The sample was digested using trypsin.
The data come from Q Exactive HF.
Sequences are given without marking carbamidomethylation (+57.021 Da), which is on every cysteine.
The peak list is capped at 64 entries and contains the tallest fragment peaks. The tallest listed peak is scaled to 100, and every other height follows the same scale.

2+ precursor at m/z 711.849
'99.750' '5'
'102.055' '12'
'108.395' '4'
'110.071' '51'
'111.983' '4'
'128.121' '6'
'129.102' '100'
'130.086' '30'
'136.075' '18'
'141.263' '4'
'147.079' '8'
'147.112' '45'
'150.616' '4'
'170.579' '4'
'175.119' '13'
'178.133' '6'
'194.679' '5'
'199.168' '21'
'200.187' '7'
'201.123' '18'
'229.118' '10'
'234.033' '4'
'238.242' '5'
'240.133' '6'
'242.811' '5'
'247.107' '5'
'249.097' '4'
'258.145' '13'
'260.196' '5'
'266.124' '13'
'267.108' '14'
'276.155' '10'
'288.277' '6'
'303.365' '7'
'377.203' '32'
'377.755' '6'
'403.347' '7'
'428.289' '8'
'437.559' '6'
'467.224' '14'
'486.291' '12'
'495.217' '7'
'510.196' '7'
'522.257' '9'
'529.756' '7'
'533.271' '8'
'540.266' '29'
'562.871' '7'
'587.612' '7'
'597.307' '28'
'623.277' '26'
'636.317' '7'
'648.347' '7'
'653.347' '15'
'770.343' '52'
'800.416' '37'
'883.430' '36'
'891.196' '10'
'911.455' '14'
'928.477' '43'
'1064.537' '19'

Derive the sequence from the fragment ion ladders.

The precursor appears at m/z 711.849 with charge 2+; its neutral mass is 1421.683 Da.

Stepping through the y ions from the C-terminus, beginning from water plus a proton (19.018):
y1 147.112: +128.094 = K
y2 276.155: +129.043 = E
y3 377.203: +101.048 = T
y4 540.266: +163.063 = Y
y5 653.347: +113.081 = L/I
y6 800.416: +147.069 = F
y7 928.477: +128.061 = Q
MH+ exceeds the last y ion by 494.21, corresponding to unidentified residues

Starting from a proton (1.007), the b series reads from the N-terminus:
b2 229.118: +228.111 = tentatively D + L/I, or E + V, or M + P, order unknown
b4 495.217: +266.099 = tentatively E + H, order unknown
b5 623.277: +128.060 = Q
b6 770.343: +147.066 = F
b7 883.430: +113.087 = L/I

These steps get as far as (228.111 Da)(266.099 Da)QFLYTEK, leaving the gaps open. L = Leu or Ile.

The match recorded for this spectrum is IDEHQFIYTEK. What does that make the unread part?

The gap of 228.111 is ID, calculated 228.111.
The gap of 266.099 is EH, calculated 266.102.
Its calculated mass is 1421.683 Da, and the precursor gives 1421.683.

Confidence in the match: 0.99
Peak annotations: 129.102 = y1-H2O, 770.343 = b6, 110.071 = imm(H), 147.112 = y1, 928.477 = y7, 800.416 = y6, 883.430 = b7, 377.203 = y3, 130.086 = y1-NH3, 540.266 = y4, 623.277 = b5, 201.123 = a2, 136.075 = imm(Y), 653.347 = y5, 911.455 = y7-NH3, 267.108 = int. EH, 467.224 = a4, 258.145 = y2-H2O, 266.124 = int. HQ, 102.055 = imm(E), 229.118 = b2, 276.155 = y2, 522.257 = y4-H2O, 533.271 = y8++, 495.217 = b4, 510.196 = int. DEHQ, 636.317 = y5-NH3, 249.097 = int. EH-H2O